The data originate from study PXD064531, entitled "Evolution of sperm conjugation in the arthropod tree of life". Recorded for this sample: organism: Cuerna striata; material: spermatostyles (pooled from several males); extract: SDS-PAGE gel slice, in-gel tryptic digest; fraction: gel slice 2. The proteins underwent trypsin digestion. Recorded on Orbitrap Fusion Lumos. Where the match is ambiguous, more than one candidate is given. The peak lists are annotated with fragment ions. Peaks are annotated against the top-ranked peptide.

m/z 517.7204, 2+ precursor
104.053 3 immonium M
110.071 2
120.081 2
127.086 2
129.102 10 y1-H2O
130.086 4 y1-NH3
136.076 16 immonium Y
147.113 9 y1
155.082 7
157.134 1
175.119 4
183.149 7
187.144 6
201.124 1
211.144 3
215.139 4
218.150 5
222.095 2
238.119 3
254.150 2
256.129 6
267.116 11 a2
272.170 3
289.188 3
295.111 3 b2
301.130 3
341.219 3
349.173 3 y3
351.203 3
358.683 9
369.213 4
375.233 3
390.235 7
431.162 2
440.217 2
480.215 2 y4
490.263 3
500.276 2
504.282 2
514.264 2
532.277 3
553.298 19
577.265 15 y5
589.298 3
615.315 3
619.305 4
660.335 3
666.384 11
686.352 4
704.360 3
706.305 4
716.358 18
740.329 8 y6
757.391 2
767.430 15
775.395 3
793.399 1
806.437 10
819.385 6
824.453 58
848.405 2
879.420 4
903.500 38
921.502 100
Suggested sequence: MYYPMSDK
Confidence: good
Molecular formula: C46H67N9O14S2 | Monoisotopic mass: 1033.4249 Da | Error: +1.3 ppm | Matched intensity: 17% | Protein: Polycystin domain-containing protein (g.19943, A0A1B6GVF8) | Residues: 156-163 | Stretches of unproven order: M1-Y2, S6-D7
Likely also present: LPGTIYTAAK (2+), giving 211.144 is b2; 218.150 is y2; 289.188 is y3; 369.213 is b4; 390.235 is y4; 553.298 is y5; 666.384 is y6; 767.430 is y7; 824.453 is y8; 921.502 is y9